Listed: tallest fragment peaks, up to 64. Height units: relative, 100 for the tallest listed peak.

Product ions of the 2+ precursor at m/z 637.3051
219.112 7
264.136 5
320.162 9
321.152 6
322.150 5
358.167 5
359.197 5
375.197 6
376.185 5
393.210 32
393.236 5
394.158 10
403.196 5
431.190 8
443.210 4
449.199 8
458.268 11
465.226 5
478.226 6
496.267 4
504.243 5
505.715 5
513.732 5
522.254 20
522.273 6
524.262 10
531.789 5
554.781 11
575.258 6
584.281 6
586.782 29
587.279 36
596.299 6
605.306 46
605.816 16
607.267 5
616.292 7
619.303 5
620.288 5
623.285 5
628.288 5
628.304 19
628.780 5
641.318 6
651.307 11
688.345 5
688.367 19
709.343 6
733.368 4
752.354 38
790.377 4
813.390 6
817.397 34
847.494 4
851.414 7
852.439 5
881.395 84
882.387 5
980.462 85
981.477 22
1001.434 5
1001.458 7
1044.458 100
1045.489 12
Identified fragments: 322.150 -> y2, 522.273 -> y4, 651.307 -> y5, 881.395 -> y7, 1044.458 -> y8, 586.782 -> y9 2+, 393.210 -> b3, 522.254 -> b4, 752.354 -> b6, 851.414 -> b7, 458.268 -> y4-CH4SO, 817.397 -> y7-CH4SO, 980.462 -> y8-CH4SO, 513.732 -> y8-H2O 2+, 554.781 -> y9-CH4SO 2+, 375.197 -> b3-H2O, 376.185 -> b3-NH3, 504.243 -> b4-H2O, 605.306 -> parent-CH4SO 2+, 628.304 -> parent-H2O 2+, 628.780 -> parent-NH3 2+, 394.158 -> internal-YET, 587.279 -> y9 2+ 13C
Proposed sequence: TKYETEVTM(ox)R
Probability: 99%
Modified residues: oxidation on M9; Precursor mass error: -5.0 ppm; Measured neutral mass: 1272.596 Da; Stretches of unproven order: M9-R10

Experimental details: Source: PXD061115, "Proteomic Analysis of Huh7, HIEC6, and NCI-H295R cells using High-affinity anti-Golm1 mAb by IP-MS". The origin of the sample is Homo sapiens. The sample: strain: HIEC-6; treatment: control IgG pull-down; extract: immunoprecipitation. The proteins had been digested by trypsin. Acquisition instrument: Bruker Daltonics timsTOF series.